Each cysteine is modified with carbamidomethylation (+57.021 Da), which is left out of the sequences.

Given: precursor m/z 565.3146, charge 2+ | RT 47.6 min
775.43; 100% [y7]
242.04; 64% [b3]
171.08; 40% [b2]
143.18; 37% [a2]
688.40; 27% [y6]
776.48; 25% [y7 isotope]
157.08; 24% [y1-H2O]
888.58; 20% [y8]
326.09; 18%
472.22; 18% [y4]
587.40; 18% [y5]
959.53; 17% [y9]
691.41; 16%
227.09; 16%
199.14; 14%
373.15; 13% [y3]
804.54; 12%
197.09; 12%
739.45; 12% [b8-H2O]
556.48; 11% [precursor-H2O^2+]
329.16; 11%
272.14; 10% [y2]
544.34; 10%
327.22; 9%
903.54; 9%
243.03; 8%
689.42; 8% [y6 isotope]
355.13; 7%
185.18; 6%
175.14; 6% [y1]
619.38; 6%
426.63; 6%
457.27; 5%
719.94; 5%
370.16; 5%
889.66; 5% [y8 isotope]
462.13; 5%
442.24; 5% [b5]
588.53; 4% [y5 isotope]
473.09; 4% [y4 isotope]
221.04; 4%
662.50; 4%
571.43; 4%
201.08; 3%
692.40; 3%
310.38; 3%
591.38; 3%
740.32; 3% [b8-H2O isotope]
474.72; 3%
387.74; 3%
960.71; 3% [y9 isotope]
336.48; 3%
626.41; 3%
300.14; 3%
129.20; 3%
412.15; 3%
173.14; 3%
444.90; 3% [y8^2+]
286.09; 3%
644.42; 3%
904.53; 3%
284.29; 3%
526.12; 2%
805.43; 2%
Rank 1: GLAISTDVTPR 99%
Modifications: none | Chemical formula: C48H84N14O17 | Calculated mass: 1128.6139 Da | Intensity explained: 66% | Backbone bonds with an ion: 9 of 10 | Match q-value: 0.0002 | Protein match: Phosphoribosylformylglycinamidine synthase subunit PurL (purL, A0AAX3WEU2) | Position in protein: 450-460 | Observed mass: 1128.615 Da | Residues whose order the peaks leave open: G1-L2

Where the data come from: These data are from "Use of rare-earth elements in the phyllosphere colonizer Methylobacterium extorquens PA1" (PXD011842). The sample was sourced from Methylorubrum extorquens PA1. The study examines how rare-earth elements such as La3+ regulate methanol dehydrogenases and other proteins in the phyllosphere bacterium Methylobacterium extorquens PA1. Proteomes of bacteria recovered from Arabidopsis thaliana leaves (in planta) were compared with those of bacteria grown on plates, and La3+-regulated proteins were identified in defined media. Recorded for this sample: strain: PA1; material: bacterial cells. Protein digestion was performed with trypsin. Measured on Orbitrap Fusion (HCD). Fragments were measured at unit resolution, so match them within 0.5 m/z.